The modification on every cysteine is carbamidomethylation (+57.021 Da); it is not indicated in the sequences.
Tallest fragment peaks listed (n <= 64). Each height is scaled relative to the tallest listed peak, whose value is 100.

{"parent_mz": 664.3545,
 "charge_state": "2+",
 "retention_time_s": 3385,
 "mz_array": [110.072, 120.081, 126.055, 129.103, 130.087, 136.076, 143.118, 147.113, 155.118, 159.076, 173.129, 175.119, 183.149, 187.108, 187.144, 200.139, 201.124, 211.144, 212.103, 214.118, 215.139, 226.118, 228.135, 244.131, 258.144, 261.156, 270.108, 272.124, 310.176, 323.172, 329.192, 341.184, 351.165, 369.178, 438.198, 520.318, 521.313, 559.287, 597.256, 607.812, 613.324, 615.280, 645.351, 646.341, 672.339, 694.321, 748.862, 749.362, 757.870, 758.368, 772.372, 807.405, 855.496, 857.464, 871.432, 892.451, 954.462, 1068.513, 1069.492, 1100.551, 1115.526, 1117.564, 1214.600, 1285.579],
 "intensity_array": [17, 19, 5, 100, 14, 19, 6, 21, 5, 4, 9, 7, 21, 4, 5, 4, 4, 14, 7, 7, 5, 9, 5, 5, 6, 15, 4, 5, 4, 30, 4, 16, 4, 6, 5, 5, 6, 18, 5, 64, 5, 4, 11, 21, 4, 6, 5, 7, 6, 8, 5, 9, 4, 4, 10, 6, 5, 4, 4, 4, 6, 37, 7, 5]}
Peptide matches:
- IPPQDQQLFNK	firm
Formula: C60H94N16O18 | Calculated mass: 1326.6932 Da | Precursor error: +0.9 ppm | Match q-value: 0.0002 | From protein: Elongin-B (GEV33_009104, A0A8J6HGF1) | Position in protein: 1970-1980 | Measured neutral mass: 1326.694 Da | Order taken from the database: P3-Q4, D5-Q7, L8-F9
What each peak is: Imm-F 120.081 | y1-H2O 129.103 | y1-NH3 130.087 | y1 147.113 | a2 183.149 | b2 211.144 | y2-NH3 244.131 | y2 261.156 | internal-PPQ 323.172 | internal-PPQD 438.198 | y4 521.313 | y9²⁺ 559.287 | y10²⁺ 607.812 | b7 807.405 | y7 892.451 | y9 1117.564

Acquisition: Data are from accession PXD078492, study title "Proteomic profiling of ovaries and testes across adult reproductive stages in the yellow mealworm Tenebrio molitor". The material is from Tenebrio molitor. Experimental condition: material: ovary; time: 1 days post-eclosion. Proteins were cut into peptides with trypsin. Acquisition: HCD on Q Exactive HF.